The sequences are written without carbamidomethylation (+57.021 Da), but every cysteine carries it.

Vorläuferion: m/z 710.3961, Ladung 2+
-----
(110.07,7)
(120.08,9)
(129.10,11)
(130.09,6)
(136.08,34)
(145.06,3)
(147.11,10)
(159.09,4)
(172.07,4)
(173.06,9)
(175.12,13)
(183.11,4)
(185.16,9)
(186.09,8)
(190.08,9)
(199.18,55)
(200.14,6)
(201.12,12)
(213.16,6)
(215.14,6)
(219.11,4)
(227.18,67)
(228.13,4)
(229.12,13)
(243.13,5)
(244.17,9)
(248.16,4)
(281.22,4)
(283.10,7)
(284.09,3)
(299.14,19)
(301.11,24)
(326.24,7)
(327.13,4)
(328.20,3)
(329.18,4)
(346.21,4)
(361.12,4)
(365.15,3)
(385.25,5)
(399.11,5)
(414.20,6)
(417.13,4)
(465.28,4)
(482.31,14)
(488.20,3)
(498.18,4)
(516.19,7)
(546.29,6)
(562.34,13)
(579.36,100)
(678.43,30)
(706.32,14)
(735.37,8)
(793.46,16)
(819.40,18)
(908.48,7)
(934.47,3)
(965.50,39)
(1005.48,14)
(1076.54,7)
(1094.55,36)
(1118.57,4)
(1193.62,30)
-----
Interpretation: ILVEGDDVPPPIR
P(correct): 99%
Other contenders: none close
PTMs: none
Chemical formula: C64H106N16O20
Mass error: +0.5 ppm
Measured neutral mass: 1418.778 Da
Peak annotations:
* 145.06 = internal GD-CO
* 173.06 = internal GD
* 175.12 = y1
* 185.16 = internal LV-CO
* 199.18 = a2
* 201.12 = internal VE-CO
* 213.16 = internal LV
* 227.18 = b2
* 229.12 = internal VE
* 326.24 = b3
* 385.25 = y3
* 417.13 = internal EGDD
* 465.28 = y4-NH3
* 482.31 = y4
* 562.34 = y5-NH3
* 579.36 = y5
* 678.43 = y6
* 793.46 = y7
* 908.48 = y8
* 965.50 = y9
* 1076.54 = y10-H2O
* 1094.55 = y10
* 1193.62 = y11

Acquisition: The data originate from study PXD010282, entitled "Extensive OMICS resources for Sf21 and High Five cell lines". Species listed for the study: Spodoptera frugiperda and Trichoplusia ni. Sample details: strain: Sf21; material: cells; extract: tryptic peptides, high pH reversed-phase prefractionated; method: MaxQuant Andromeda peak list, HCD FTMS. The proteins had been digested by trypsin. These are deconvoluted peaks, so an ion of higher charge, the precursor included, can appear at its 1+ m/z.